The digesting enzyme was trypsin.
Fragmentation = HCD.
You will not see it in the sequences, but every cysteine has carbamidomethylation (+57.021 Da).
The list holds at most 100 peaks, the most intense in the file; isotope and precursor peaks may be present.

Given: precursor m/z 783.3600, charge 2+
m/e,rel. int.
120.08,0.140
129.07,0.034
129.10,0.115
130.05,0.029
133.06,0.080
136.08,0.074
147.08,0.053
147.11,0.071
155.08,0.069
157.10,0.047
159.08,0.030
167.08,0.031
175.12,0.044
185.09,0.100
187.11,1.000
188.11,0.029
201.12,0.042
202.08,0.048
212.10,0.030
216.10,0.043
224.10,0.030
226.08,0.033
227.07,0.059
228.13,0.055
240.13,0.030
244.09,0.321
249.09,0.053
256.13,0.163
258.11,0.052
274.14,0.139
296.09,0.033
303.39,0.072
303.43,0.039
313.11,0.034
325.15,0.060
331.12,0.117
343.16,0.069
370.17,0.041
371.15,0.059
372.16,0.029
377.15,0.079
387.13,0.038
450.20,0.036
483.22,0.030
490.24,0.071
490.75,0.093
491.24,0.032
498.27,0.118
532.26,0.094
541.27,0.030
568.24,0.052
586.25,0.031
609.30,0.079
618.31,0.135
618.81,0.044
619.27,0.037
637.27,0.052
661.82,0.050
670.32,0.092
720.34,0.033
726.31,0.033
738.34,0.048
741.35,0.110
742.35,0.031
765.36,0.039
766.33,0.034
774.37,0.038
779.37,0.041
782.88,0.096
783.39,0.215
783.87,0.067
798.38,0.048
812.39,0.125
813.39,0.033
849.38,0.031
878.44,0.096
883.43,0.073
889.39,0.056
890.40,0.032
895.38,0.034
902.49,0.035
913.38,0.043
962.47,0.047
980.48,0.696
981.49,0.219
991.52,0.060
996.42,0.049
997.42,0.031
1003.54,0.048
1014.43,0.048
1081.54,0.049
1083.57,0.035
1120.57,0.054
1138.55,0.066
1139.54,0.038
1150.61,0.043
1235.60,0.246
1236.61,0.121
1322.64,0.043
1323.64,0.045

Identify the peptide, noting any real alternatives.
DQSPGTPAAAGDFGFK
Est. probability: 99%

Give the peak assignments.
147.11: y1
498.27: y4
670.32: y6
741.35: y7
812.39: y8
883.43: y9
980.48: y10
490.75: y10²⁺
1081.54: y11
541.27: y11²⁺
1138.55: y12
1235.60: y13
618.31: y13²⁺
1322.64: y14
661.82: y14²⁺
244.09: b2
331.12: b3
586.25: b6
129.10: y1-H2O
962.47: y10-H2O
532.26: y11-H2O²⁺
609.30: y13-H2O²⁺
226.08: b2-H2O
227.07: b2-NH3
313.11: b3-H2O
568.24: b6-H2O
216.10: a2
774.37: p-H2O²⁺
129.07: int AG
155.08: int PG
157.10: int SP-CO
159.08: int GT
167.08: int SP-H2O
185.09: int SP
240.13: int PAA
256.13: int PGT
343.16: int SPGT
370.17: int QSPG
377.15: int GDFG
483.22: int PAAAGD
120.08: immonium F
618.81: y13²⁺+i
742.35: y7+i
813.39: y8+i
981.49: y10+i
1236.61: y13+i
1323.64: y14+i

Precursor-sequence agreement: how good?
The calculated m/z comes out at 783.3652, for an error of -6.6 ppm.

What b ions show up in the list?
b2, b3 and b6.

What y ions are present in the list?
y1, y4, y6, y7, y8, y9, y10, y11, y12, y13 and y14.